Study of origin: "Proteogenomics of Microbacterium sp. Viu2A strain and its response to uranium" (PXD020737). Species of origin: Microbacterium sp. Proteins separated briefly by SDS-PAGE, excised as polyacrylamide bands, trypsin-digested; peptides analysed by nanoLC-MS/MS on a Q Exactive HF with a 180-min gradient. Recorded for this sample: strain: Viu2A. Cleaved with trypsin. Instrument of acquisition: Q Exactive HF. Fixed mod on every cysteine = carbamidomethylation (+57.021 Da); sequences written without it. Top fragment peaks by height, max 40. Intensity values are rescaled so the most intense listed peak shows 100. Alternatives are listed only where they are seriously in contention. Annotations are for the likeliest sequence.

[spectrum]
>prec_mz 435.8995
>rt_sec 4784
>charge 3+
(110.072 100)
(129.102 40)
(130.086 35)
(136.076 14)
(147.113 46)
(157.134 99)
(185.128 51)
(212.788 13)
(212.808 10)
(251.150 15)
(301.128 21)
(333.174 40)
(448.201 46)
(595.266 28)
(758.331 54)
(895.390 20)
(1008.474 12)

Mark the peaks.
y1 = 147.113 | y3 = 333.174 | y4 = 448.201 | y5 = 595.266 | y6 = 758.331 | y7 = 895.390 | y8 = 1008.474 | b2 = 185.128 | y1-H2O = 129.102 | y1-NH3 = 130.086 | a2 = 157.134 | internal LH = 251.150 | internal HY = 301.128 | imm H = 110.072 | imm Y = 136.076

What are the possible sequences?
IALLHYFDGEK
Conf.: high